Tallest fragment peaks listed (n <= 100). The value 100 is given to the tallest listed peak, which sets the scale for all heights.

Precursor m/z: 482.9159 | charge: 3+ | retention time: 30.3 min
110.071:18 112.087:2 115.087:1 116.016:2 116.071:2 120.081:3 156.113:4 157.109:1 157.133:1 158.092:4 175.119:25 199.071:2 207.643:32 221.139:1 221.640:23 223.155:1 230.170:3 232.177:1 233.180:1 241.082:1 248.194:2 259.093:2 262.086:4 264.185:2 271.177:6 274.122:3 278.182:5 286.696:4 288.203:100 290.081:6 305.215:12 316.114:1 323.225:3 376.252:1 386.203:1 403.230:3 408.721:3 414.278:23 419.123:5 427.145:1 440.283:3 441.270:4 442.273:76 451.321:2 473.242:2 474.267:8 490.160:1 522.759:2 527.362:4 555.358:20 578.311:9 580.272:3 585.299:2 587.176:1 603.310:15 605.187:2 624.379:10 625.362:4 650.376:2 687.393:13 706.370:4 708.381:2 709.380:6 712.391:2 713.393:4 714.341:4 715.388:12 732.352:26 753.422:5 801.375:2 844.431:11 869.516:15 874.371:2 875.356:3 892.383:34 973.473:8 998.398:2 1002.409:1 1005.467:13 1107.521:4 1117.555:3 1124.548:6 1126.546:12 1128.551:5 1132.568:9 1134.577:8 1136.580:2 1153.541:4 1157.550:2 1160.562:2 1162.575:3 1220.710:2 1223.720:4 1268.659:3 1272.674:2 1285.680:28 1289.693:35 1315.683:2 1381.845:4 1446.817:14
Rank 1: (tmtpro)-HLC(cam)EEADIR (prob. 99%)
Modifications: a TMTpro tag on the N-terminus and carbamidomethylation on C3
Chemical formula: C54[13C]7H100N16[15N]2O20S
Mass error: +0.1 ppm
Backbone bonds with an ion: 8 of 8
Protein: Neurofibromin (Nf1, P97526)
Location: 714-722
Organism: Rattus norvegicus
Precursor neutral mass: 1445.726 Da
Residues the ladder does not order: none
Explained peaks: H immonium = 110.07; R-NH3 immonium = 112.09; y1-H2O+ = 157.11; y1-NH3+ = 158.09; y1+ = 175.12; b1++ = 221.64; internal-EE-H2O = 241.08; internal-EE = 259.09; internal-C(cam)E-CO = 262.09; y2-NH3+ = 271.18; internal-LC(cam) = 274.12; b2++ = 278.18; y2+ = 288.20; internal-C(cam)E = 290.08; whole tag = 305.22; internal-EAD = 316.11; y3-NH3+ = 386.20; y3+ = 403.23; a1+ = 414.28; internal-C(cam)EE = 419.12; b1+ = 442.27; y4+ = 474.27; internal-C(cam)EEA = 490.16; b6++ = 522.76; a2+ = 527.36; b2+ = 555.36; b7++ = 580.27; y5-H2O+ = 585.30; y5+ = 603.31; a3+ = 687.39; y6-H2O+ = 714.34; b3+ = 715.39; y6+ = 732.35; b4+ = 844.43; y7-H2O+ = 874.37; y7-NH3+ = 875.36; y7+ = 892.38; b5+ = 973.47; y8+ = 1005.47

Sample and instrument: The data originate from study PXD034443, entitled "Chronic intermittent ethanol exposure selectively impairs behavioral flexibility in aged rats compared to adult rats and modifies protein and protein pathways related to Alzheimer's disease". The sample was prepared from Rattus norvegicus. The sample: material: hippocampus; time: aged (70 weeks old at start); tmt mix: ethanol gavage and water gavage rats; fraction: 10. Enzyme: trypsin. Spectrometer: Q Exactive HF.